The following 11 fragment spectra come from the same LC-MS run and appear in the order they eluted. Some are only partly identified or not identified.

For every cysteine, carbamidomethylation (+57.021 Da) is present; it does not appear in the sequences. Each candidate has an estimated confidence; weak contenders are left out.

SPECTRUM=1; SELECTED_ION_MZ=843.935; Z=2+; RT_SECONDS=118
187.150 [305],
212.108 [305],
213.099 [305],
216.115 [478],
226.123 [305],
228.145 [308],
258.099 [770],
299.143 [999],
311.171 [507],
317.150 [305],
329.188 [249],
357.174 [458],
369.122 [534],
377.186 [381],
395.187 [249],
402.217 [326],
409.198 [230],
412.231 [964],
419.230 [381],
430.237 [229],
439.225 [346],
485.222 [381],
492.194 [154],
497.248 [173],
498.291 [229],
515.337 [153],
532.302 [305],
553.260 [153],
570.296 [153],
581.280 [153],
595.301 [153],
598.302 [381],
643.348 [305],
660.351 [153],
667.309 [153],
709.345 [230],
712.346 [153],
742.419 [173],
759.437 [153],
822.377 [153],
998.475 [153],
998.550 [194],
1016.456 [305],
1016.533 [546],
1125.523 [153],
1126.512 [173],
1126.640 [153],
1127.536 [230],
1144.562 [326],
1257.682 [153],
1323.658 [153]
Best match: LSQTIQPCVQLNASK, 0.99
Modifications: only the fixed ones
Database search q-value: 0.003
Annotated peaks: 419.23 -> y4, 532.30 -> y5, 660.35 -> y6, 759.44 -> y7, 1016.53 -> y9, 1144.56 -> y10, 1257.68 -> y11, 329.19 -> b3, 430.24 -> b4, 402.22 -> y4-NH3, 643.35 -> y6-NH3, 742.42 -> y7-NH3, 998.55 -> y9-H2O, 1127.54 -> y10-NH3, 311.17 -> b3-H2O, 412.23 -> b4-H2O, 299.14 -> internal SQT-H2O, 317.15 -> internal SQT, 485.22 -> internal QPCV, 598.30 -> internal PCVQL, 712.35 -> internal PCVQLN

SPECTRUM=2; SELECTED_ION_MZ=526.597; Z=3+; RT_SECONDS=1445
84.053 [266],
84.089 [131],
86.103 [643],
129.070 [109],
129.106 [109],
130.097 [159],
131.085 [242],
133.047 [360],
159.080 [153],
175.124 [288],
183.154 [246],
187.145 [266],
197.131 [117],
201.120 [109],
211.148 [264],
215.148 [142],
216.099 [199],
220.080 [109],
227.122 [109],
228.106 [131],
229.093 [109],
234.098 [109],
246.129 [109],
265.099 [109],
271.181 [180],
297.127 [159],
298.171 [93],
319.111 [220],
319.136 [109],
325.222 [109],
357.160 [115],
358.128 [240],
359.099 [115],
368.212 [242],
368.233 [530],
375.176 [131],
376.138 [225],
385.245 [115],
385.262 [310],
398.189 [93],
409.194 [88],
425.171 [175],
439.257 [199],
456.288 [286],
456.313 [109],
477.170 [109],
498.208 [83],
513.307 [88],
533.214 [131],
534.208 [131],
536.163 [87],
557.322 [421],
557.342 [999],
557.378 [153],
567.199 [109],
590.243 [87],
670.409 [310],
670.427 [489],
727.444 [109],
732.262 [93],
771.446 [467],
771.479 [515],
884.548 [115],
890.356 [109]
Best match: SACSQCITITAPLR, 0.99
Modifications: only the fixed ones
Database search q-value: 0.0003
Annotated peaks: 175.12 -> y1, 385.26 -> y3, 456.29 -> y4, 557.34 -> y5, 670.43 -> y6, 771.48 -> y7, 884.55 -> y8, 159.08 -> b2, 319.11 -> b3, 534.21 -> b5, 271.18 -> y2-NH3, 368.23 -> y3-NH3, 439.26 -> y4-NH3, 890.36 -> b8-H2O, 131.09 -> a2, 357.16 -> internal CIT-H2O, 375.18 -> internal CIT, 376.14 -> internal CSQ, 536.16 -> internal CSQC, 133.05 -> imm C(cam)

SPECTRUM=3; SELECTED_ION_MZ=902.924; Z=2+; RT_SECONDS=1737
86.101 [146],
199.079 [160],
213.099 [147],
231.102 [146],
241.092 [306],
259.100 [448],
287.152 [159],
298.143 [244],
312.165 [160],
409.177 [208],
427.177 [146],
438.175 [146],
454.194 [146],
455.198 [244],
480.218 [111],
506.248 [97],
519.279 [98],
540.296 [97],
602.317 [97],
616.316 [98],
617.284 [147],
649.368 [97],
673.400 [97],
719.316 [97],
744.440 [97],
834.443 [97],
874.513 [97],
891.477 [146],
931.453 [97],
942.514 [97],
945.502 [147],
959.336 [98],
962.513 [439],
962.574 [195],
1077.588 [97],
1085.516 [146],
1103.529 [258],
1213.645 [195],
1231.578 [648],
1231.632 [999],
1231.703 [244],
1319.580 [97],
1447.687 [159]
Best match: EEVSEPGDANIFRVDK, 0.90
Modifications: none
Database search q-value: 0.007
Annotated peaks: 891.48 -> y7, 962.51 -> y8, 1077.59 -> y9, 1231.63 -> y11, 616.32 -> y11++, 1447.69 -> y13, 259.10 -> b2, 945.50 -> y8-NH3, 1213.65 -> y11-H2O, 427.18 -> b4-H2O, 231.10 -> a2

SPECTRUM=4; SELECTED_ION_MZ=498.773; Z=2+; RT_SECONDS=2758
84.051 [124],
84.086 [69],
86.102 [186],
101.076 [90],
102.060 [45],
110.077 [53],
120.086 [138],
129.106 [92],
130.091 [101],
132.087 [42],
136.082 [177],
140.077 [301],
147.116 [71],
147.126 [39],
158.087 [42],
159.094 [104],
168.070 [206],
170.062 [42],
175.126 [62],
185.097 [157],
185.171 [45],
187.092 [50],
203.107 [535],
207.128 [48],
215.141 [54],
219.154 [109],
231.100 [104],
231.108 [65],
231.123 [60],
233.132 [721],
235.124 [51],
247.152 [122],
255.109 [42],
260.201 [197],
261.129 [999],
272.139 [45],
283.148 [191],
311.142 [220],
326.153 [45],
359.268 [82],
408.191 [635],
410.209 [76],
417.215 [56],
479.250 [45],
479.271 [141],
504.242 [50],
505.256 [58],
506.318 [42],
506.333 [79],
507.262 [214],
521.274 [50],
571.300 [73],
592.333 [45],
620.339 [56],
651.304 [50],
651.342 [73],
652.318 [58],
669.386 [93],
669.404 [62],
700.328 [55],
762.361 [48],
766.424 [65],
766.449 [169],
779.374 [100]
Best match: TEPYFVLK, 0.99
Modifications: none
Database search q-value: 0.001
Annotated peaks: 147.12 -> y1, 260.20 -> y2, 359.27 -> y3, 506.33 -> y4, 669.40 -> y5, 766.45 -> y6, 231.10 -> b2, 129.11 -> y1-H2O, 130.09 -> y1-NH3, 203.11 -> a2

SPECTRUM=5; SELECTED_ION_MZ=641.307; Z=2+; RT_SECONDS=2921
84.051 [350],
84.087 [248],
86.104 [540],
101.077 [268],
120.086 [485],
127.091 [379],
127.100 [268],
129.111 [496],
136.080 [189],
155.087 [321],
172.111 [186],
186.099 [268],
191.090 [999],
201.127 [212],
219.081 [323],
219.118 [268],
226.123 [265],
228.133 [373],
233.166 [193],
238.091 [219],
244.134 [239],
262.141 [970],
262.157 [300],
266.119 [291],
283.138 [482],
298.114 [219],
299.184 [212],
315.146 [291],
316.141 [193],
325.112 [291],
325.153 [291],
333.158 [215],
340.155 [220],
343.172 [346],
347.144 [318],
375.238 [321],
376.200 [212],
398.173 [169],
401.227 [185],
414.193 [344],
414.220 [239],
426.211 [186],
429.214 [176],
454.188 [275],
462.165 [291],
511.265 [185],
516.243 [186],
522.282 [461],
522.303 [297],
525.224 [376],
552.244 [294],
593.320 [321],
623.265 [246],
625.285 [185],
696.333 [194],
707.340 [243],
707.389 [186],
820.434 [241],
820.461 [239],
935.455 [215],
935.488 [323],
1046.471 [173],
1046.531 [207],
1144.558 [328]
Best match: M[Oxidation]AQDLNAFLDK, 0.99
Modifications: oxidation on M1
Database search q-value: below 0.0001
Annotated peaks: 262.14 -> y2, 375.24 -> y3, 522.28 -> y4, 593.32 -> y5, 707.39 -> y6, 820.46 -> y7, 935.49 -> y8, 219.08 -> b2, 347.14 -> b3, 462.17 -> b4, 244.13 -> y2-H2O, 1046.53 -> y9-NH3, 283.14 -> b3-CH4SO, 398.17 -> b4-CH4SO, 696.33 -> b7-CH4SO, 191.09 -> a2, 333.16 -> internal NAF

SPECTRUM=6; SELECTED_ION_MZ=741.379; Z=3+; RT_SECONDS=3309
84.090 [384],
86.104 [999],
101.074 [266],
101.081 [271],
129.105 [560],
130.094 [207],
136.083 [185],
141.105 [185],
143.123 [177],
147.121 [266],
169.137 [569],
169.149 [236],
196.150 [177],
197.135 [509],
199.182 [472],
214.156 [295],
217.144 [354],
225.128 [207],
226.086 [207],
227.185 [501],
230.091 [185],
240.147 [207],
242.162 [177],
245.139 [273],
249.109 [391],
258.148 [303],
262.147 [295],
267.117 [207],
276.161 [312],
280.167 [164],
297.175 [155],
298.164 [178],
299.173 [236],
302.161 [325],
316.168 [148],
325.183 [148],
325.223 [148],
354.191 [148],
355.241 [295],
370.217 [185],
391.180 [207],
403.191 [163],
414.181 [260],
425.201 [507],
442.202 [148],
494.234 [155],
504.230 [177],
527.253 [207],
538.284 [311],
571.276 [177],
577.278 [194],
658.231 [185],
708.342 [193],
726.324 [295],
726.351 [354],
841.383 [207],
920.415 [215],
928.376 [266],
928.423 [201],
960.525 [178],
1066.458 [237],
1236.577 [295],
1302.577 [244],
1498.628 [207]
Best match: LLQIGAKPVTASDSDGMIYDK, 0.90
Modifications: none
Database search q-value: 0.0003
Annotated peaks: 262.15 -> y2, 425.20 -> y3, 538.28 -> y4, 726.35 -> y6, 841.38 -> y7, 928.42 -> y8, 1302.58 -> y12, 1498.63 -> y14, 227.19 -> b2, 355.24 -> b3, 129.11 -> y1-H2O, 708.34 -> y6-H2O, 199.18 -> a2, 101.07 -> imm Q

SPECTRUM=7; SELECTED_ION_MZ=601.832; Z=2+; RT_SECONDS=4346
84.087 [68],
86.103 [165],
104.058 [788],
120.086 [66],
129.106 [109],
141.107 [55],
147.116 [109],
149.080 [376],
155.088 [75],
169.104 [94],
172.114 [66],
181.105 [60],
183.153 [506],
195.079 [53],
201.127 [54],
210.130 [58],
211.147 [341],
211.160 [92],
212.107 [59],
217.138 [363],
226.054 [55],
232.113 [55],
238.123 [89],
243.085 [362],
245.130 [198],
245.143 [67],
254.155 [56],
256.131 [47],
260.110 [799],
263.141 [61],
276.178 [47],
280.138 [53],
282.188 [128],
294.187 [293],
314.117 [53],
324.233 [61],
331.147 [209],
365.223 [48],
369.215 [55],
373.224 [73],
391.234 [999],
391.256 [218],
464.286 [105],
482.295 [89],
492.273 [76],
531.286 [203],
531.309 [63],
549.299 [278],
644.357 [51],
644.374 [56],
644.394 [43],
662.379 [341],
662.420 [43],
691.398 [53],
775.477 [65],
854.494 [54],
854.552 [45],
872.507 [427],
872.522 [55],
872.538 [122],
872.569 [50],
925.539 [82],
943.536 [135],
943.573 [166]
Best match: MQAPIIGTPFK, 0.99
Modifications: none
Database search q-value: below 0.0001
Annotated peaks: 147.12 -> y1, 294.19 -> y2, 391.23 -> y3, 492.27 -> y4, 549.30 -> y5, 662.38 -> y6, 775.48 -> y7, 872.52 -> y8, 943.57 -> y9, 260.11 -> b2, 331.15 -> b3, 129.11 -> y1-H2O, 373.22 -> y3-H2O, 531.29 -> y5-H2O, 644.37 -> y6-H2O, 854.49 -> y8-H2O, 925.54 -> y9-H2O, 243.09 -> b2-NH3, 314.12 -> b3-NH3, 232.11 -> a2, 183.15 -> internal PI-CO, 211.15 -> internal PI, 217.14 -> internal PF-CO, 238.12 -> internal GTP-H2O, 245.13 -> internal PF, 256.13 -> internal GTP, 282.19 -> internal API, 324.23 -> internal PII, 369.22 -> internal IGTP, 482.30 -> internal PIIGT

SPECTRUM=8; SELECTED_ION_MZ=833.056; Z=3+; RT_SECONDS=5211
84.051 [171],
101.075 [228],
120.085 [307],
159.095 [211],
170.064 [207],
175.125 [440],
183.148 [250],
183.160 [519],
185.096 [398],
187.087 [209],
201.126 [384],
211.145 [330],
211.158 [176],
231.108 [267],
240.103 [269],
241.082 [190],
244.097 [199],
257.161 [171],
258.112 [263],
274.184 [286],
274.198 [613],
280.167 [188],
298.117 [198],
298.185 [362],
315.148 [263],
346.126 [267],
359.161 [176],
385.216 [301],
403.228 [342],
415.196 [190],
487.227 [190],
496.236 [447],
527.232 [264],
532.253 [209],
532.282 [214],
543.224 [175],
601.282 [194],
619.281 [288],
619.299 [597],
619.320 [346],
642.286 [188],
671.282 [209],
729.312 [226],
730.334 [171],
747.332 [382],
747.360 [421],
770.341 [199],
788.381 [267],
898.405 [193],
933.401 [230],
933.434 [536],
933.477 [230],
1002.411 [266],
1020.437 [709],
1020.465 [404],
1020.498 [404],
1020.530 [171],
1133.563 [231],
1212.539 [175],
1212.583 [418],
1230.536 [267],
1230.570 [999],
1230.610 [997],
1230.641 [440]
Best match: VTTTEQKFSSSAPLSWQSEEVR, 0.60; alternatively VTTTEQKFSSSAPISWQSEEVR, 0.30
The sequence fits with Ile and with Leu.
Annotated peaks, taking the likeliest candidate: 175.13 -> y1, 274.18 -> y2, 532.28 -> y4, 619.30 -> y5, 747.36 -> y6, 933.43 -> y7, 1020.47 -> y8, 1133.56 -> y9, 1230.61 -> y10, 201.13 -> b2, 403.23 -> b4, 532.25 -> b5, 257.16 -> y2-NH3, 601.28 -> y5-H2O, 730.33 -> y6-NH3, 1212.58 -> y10-H2O, 385.22 -> b4-H2O, 642.29 -> b6-H2O, 346.13 -> internal SEE, 359.16 -> internal TEQ

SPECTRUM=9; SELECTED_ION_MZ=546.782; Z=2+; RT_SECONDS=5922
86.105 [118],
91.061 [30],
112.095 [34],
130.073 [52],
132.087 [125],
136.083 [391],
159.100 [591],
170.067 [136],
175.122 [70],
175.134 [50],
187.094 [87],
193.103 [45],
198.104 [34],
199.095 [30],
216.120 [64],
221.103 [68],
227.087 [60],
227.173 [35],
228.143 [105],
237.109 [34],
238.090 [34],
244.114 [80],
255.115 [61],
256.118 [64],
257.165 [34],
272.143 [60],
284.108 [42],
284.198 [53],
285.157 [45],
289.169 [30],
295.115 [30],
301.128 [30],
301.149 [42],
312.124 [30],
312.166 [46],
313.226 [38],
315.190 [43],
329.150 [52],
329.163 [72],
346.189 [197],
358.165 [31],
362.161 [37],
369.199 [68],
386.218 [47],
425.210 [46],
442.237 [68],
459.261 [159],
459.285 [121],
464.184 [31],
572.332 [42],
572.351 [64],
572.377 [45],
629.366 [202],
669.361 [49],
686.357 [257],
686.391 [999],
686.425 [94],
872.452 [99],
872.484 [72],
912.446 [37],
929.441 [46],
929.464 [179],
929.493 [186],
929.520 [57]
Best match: YGWGGLLGNR, 0.99
Modifications: none
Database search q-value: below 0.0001
Annotated peaks: 175.12 -> y1, 289.17 -> y2, 346.19 -> y3, 459.26 -> y4, 572.35 -> y5, 629.37 -> y6, 315.19 -> y6++, 686.39 -> y7, 872.48 -> y8, 929.49 -> y9, 464.18 -> b4, 272.14 -> y2-NH3, 329.16 -> y3-NH3, 442.24 -> y4-NH3, 669.36 -> y7-NH3, 912.45 -> y9-NH3, 193.10 -> a2, 284.20 -> internal GLL, 285.16 -> internal LGN, 301.13 -> internal GWG

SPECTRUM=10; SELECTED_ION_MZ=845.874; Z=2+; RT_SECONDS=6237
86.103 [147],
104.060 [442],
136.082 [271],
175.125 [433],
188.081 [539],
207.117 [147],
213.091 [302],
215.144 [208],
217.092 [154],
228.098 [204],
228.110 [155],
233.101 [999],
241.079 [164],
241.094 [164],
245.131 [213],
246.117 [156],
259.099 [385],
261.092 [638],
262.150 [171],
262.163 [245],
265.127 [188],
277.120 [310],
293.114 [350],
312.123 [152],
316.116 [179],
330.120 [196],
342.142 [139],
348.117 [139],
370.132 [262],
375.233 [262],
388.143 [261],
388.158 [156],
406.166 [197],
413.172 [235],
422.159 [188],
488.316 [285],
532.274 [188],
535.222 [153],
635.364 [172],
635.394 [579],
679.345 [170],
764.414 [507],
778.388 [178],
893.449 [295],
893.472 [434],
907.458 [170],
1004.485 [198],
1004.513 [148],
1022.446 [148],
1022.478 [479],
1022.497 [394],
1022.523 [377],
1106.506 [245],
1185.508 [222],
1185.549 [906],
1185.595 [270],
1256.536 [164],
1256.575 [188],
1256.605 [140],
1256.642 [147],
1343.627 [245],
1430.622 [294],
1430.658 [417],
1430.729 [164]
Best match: MESSAYEEEFLLSR, 0.99
Modifications: none
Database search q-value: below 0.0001
Annotated peaks: 175.13 -> y1, 262.15 -> y2, 375.23 -> y3, 488.32 -> y4, 635.39 -> y5, 764.41 -> y6, 893.47 -> y7, 1022.52 -> y8, 1185.60 -> y9, 1256.61 -> y10, 1343.63 -> y11, 1430.66 -> y12, 261.09 -> b2, 348.12 -> b3, 245.13 -> y2-NH3, 1004.51 -> y8-H2O, 330.12 -> b3-H2O, 233.10 -> a2, 388.14 -> internal EEF-H2O, 406.17 -> internal EEF, 422.16 -> internal YEE

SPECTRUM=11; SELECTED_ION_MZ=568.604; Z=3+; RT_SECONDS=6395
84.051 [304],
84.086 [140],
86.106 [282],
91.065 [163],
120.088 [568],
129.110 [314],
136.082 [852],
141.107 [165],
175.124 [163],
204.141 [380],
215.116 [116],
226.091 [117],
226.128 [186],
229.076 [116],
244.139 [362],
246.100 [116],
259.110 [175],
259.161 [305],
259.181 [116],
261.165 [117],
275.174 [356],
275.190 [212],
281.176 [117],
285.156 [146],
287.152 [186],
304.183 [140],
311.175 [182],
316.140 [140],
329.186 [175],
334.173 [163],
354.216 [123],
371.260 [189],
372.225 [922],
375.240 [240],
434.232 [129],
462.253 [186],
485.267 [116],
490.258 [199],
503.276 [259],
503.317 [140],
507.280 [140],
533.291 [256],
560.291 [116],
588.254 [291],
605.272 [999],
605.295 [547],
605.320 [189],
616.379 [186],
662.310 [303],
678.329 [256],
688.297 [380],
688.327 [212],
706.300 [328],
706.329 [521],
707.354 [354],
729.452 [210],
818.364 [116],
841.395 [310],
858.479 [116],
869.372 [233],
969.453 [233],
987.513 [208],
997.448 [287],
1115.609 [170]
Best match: RFWDTYQFGMPAGK, 0.99
Modifications: none
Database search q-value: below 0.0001
Annotated peaks: 204.14 -> y2, 275.17 -> y3, 372.23 -> y4, 503.28 -> y5, 560.29 -> y6, 707.35 -> y7, 304.18 -> b2, 490.26 -> b3, 605.27 -> b4, 706.33 -> b5, 869.37 -> b6, 997.45 -> b7, 354.22 -> y4-H2O, 818.36 -> y8-NH3, 287.15 -> b2-NH3, 588.25 -> b4-NH3, 688.33 -> b5-H2O, 129.11 -> a1, 462.25 -> a3, 678.33 -> a5, 841.40 -> a6, 969.45 -> a7

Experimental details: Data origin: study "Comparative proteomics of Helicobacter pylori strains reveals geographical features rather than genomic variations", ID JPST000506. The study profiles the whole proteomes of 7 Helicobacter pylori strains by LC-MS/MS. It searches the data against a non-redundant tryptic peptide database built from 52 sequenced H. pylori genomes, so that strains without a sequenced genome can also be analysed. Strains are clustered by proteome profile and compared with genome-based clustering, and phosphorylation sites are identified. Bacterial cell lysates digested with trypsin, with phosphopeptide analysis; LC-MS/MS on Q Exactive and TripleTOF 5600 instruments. The sample: organism: Helicobacter pylori. Proteolytic enzyme: trypsin.